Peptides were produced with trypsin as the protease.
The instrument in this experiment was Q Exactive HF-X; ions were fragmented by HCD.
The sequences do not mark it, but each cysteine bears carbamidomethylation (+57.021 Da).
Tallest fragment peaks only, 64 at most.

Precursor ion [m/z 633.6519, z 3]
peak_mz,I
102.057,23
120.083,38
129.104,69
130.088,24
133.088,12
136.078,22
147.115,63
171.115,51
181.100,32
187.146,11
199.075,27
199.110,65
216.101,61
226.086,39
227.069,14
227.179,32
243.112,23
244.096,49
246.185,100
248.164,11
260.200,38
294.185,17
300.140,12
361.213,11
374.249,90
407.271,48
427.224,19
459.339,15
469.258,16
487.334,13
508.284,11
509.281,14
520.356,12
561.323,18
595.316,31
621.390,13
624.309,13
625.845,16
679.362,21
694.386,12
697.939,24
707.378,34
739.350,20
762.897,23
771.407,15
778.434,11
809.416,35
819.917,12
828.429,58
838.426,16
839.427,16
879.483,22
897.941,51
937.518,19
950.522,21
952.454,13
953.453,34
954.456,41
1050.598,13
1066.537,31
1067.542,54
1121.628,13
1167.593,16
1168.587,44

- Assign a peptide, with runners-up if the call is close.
  NENQYEALKDVSFDVK, probability 99%

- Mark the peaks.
  147.115 → y1
246.185 → y2
361.213 → y3
508.284 → y4
595.316 → y5
694.386 → y6
809.416 → y7
937.518 → y8
469.258 → y8²⁺
1050.598 → y9
1121.628 → y10
561.323 → y10²⁺
625.845 → y11²⁺
707.378 → y12²⁺
771.407 → y13²⁺
828.429 → y14²⁺
244.096 → b2
129.104 → y1-H2O
130.088 → y1-NH3
762.897 → y13-NH3²⁺
819.917 → y14-NH3²⁺
226.086 → b2-H2O
227.069 → b2-NH3
216.101 → a2
243.112 → int. NQ
102.057 → E immonium
120.083 → F immonium
136.078 → Y immonium